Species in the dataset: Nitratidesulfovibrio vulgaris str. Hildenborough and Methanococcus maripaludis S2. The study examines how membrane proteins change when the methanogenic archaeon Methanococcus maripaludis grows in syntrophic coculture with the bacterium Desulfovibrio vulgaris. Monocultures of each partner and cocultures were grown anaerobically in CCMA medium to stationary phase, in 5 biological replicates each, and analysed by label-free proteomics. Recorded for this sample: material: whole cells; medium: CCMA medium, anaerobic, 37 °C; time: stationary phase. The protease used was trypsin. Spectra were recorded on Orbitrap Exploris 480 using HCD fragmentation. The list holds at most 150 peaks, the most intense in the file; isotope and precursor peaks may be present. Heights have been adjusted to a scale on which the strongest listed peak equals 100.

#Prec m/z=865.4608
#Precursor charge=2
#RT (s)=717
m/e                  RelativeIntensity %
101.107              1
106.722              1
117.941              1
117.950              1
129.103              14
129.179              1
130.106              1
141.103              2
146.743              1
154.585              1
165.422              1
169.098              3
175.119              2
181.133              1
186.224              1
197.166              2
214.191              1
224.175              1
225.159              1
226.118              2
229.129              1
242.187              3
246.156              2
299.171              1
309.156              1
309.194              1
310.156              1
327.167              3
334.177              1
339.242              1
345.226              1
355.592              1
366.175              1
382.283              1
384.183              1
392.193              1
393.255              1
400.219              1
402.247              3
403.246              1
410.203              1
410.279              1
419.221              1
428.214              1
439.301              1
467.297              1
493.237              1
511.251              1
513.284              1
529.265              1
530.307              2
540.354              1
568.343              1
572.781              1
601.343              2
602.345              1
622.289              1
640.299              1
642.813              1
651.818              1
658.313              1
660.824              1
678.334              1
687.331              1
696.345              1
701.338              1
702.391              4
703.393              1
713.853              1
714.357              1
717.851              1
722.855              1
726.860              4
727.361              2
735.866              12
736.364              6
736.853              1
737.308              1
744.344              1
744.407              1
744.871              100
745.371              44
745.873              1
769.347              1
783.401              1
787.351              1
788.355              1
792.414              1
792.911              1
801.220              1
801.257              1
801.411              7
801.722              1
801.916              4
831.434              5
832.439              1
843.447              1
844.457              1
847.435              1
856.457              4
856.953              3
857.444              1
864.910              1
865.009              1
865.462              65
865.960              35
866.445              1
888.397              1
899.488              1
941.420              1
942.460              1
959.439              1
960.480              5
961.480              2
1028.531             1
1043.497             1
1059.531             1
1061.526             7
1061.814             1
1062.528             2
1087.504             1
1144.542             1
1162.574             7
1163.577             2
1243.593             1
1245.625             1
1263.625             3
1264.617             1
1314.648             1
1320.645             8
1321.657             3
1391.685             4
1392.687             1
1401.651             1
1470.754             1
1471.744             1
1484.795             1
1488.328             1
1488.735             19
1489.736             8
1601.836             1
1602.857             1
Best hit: KIPAGTTTEETAQGVAR (firm)
Modified residues: none | Chemical formula: C72H124N22O27 | Calculated monoisotopic mass: 1728.9006 Da | From protein: Peptidase, M16 family, putative (DVU_2379, Q729H2) | Organism: Nitratidesulfovibrio vulgaris | Order not fixed by the main ion series: none
Marked peaks:
- 744.871: y15(2+)
- 865.462: precursor(2+)
- 745.371: y15(2+) iso1
- 865.960: precursor(2+) iso1
- 1488.735: y15
- 735.866: y15-H2O(2+)
- 1320.645: y13
- 1489.736: y15 iso1
- 1061.526: y10
- 1162.574: y11
- 801.411: y16(2+)
- 736.364: y15-H2O(2+) iso1
- 960.480: y9
- 831.434: y8
- 702.391: y7
- 801.916: y16(2+) iso1
- 856.457: precursor-H2O(2+)
- 1391.685: y14
- 856.953: precursor-H2O(2+) iso1
- 327.167: internal-PAGT
- 1263.625: y12
- 1321.657: y13 iso1
- 242.187: b2
- 169.098: internal-PA
- 402.247: y4
- 141.103: internal-PA-CO
- 601.343: y6
- 530.307: y5
- 246.156: y2
- 1163.577: y11 iso1
- 1062.528: y10 iso1
- 226.118: internal-PAG
- 961.480: y9 iso1
- 175.119: y1
- 428.214: internal-PAGTT
- 1392.687: y14 iso1
- 1264.617: y12 iso1
- 696.345: y14(2+)
- 832.439: y8 iso1
- 224.175: b2-H2O
- 745.873: y15(2+) iso2
- 529.265: internal-PAGTTT
- 660.824: y13(2+)
- 410.279: b4
- 792.414: y16-H2O(2+)
- 467.297: b5
- 214.191: a2
- 703.393: y7 iso1
- 382.283: a4
- 651.818: y13-H2O(2+)
- 899.488: b9
- 540.354: a6
- 101.107: a1
- 225.159: b2-NH3
- 602.345: y6 iso1
- 568.343: b6
- 439.301: a5
- 513.284: y5-NH3
- 942.460: y9-H2O
- 229.129: y2-NH3
- 393.255: b4-NH3
- 345.226: y3
- 792.911: y16-H2O(2+) iso1
- 1028.531: b10
- 572.781: y11-H2O(2+)
- 339.242: b3